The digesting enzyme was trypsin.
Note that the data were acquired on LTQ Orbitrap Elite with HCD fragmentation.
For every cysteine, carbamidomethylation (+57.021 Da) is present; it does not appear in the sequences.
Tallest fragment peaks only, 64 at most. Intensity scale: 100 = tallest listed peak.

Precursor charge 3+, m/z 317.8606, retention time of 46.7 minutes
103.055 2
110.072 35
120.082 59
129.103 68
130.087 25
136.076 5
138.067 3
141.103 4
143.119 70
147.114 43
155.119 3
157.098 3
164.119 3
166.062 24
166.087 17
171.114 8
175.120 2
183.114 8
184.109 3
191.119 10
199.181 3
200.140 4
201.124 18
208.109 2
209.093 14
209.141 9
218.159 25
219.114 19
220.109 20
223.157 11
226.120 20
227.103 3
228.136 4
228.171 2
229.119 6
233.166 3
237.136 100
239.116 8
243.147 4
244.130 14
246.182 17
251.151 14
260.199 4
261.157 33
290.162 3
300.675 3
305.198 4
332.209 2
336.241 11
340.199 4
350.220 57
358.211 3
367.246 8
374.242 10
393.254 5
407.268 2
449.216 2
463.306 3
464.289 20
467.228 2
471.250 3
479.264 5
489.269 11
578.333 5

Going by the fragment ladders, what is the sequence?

The neutral mass calculated from the precursor m/z 317.8606 and charge 3+ is 950.560 Da.

y series, C-terminal end first, starting from the mass of water plus a proton (19.018):
y1 147.114: +128.096 = K
y2 261.157: +114.043 = N
y3 374.242: +113.085 = L/I
y4 489.269: +115.027 = D
Last y -> MH+ (whole peptide): 462.30 = unidentified residues

From the N-terminus, the b series, with one proton (1.007) as its origin:
b2 237.136: +236.129 = a mass that would fit H + V
b3 350.220: +113.084 = L/I
b4 463.306: +113.086 = L/I
b5 578.333: +115.027 = D
Delta (MH+ - H2O - last b): 355.22 = unidentified residues

These singly charged ions give only part of the sequence: [236.129]LLDLNK. L = Leu or Ile.

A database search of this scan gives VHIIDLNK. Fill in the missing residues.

Gap 236.129 -> VH (236.127)
The peptide's calculated mass is 950.555 Da.

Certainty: 99%
Fragment annotation:
ion	m/z
y1	147.114
y2	261.157
y3	374.242
y4	489.269
b2	237.136
b3	350.220
b4	463.306
b5	578.333
y1-H2O	129.103
y1-NH3	130.087
y2-H2O	243.147
y2-NH3	244.130
b3-H2O	332.209
a2	209.141
HIID internal	479.264
immonium H	110.072